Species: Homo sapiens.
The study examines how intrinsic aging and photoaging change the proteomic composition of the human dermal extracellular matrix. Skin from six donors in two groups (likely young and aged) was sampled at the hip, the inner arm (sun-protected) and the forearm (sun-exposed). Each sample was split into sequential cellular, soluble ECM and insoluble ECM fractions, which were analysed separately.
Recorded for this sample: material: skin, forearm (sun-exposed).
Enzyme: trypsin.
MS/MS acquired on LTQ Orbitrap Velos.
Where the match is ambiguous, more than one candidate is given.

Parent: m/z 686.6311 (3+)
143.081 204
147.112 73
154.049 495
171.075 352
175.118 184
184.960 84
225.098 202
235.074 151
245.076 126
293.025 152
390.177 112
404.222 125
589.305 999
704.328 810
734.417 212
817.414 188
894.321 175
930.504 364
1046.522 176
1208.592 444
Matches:
  SM(ox)DEFSHYDLLDANTQR | high
Monoisotopic mass: 2056.8796 Da | Explained intensity: 70% | Bonds covered: 8 of 16 | Cleavage: one end was not made by the enzyme | Order not fixed by the main ion series: S1-M2, D3-H7, Y8-D9, A13-N14, T15-Q16
Fragment annotation:
143.081 204 none
147.112 73 none
154.049 495 none
171.075 352 b2-CH4SO
175.118 184 y1
184.960 84 none
225.098 202 int. SH
235.074 151 b2
245.076 126 int. DE
293.025 152 none
390.177 112 none
404.222 125 y3
589.305 999 y5
704.328 810 y6
734.417 212 none
817.414 188 y7
894.321 175 none
930.504 364 y8
1046.522 176 none
1208.592 444 y10